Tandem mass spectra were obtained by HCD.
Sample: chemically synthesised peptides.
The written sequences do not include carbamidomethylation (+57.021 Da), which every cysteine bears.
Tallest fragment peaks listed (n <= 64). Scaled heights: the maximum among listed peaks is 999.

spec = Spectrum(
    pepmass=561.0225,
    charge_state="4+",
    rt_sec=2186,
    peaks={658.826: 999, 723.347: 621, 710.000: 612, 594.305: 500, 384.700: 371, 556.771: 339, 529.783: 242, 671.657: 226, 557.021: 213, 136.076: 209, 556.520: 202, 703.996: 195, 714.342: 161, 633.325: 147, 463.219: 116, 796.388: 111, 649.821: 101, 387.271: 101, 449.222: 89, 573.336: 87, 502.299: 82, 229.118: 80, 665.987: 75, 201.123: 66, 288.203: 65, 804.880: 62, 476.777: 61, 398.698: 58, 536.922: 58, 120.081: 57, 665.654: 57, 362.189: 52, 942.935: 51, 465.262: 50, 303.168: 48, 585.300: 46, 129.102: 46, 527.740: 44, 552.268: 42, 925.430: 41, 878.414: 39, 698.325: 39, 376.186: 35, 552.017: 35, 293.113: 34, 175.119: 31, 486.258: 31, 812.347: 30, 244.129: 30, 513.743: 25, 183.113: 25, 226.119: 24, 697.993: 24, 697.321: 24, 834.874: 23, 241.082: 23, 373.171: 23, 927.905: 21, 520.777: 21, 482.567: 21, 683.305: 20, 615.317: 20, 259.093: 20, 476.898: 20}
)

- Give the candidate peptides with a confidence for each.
  LDKEFYEEEERAEADVIR
Probability correct: 0.99
Lower-ranked matches: none in contention

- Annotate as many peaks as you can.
  immonium F = 120.081; immonium Y = 136.076; y1 = 175.119; a2 = 201.123; b2 = 229.118; internal EE-H2O = 241.082; internal DK = 244.129; internal EE = 259.093; y2 = 288.203; internal YE = 293.113; internal DKE = 373.171; y3 = 387.271; b6^2 = 398.698; b7^2 = 463.219; y8^2 = 465.262; y12^3 = 482.567; b4 = 486.258; y4 = 502.299; y9-H2O^2 = 520.777; b8^2 = 527.740; y9^2 = 529.783; y13^3 = 536.922; prec-H2O^4 = 556.520; prec-NH3^4 = 556.771; prec-NH3^4 isotope = 557.021; y5 = 573.336; y10-H2O^2 = 585.300; y10^2 = 594.305; b5-H2O = 615.317; b5 = 633.325; y11-H2O^2 = 649.821; y11^2 = 658.826; y16^3 = 671.657; y17^3 = 710.000; y12-H2O^2 = 714.342; y12^2 = 723.347; b6 = 796.388; y13^2 = 804.880; b13^2 = 834.874; y14^2 = 878.414; b7 = 925.430; b15^2 = 927.905; y15^2 = 942.935

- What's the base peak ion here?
  The peak at m/z 658.826 comes from y11^2, that is, the last 11 residues (EEERAEADVIR), charge 2+.

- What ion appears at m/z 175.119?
  m/z 175.119 is labelled y1, which refers to the last residue (R), charge 1+.